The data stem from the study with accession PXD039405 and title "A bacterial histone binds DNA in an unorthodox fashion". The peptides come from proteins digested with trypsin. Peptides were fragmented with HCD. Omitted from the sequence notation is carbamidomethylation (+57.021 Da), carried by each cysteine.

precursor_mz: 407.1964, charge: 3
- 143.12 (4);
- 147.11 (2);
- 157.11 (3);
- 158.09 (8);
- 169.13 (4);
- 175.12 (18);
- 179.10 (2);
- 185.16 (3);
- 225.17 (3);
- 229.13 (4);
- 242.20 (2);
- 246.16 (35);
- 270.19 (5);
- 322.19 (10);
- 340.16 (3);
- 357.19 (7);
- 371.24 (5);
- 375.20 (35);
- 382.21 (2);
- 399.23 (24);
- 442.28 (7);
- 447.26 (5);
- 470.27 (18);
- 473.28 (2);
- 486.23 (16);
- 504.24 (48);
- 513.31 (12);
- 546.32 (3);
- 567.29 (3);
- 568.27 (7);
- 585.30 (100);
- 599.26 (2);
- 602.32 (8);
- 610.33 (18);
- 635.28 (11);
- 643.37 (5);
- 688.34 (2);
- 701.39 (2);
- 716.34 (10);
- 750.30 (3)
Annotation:
- y1 +R, 175.12
- y2 +A, 246.16
- y3 +E, 375.20
- y4 +E, 504.24
- y5 +M, 635.28
- y6 +D, 750.30
- b2 +RI, 270.19
- b3 +E, 399.23
- b4 +A, 470.27
- b5 +D, 585.30
- b6 +M, 716.34
- y1-H2O, 157.11
- y1-NH3, 158.09
- y2-NH3, 229.13
- y3-H2O, 357.19
- y3-H2O++, 179.10
- y4-H2O, 486.23
- b3-NH3, 382.21
- b5-H2O, 567.29
- b5-NH3, 568.27
- a2, 242.20
- a3, 371.24
- a4, 442.28
- a6, 688.34
Match: RIEADMEEAR (0.99)
Modifications: none; Elemental formula: C48H82N16O19S; Calculated monoisotopic mass: 1218.5663 Da; Precursor mass error: +0.9 ppm; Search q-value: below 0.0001; Neutral mass: 1218.567 Da; Order not shown by the fragments: R1-I2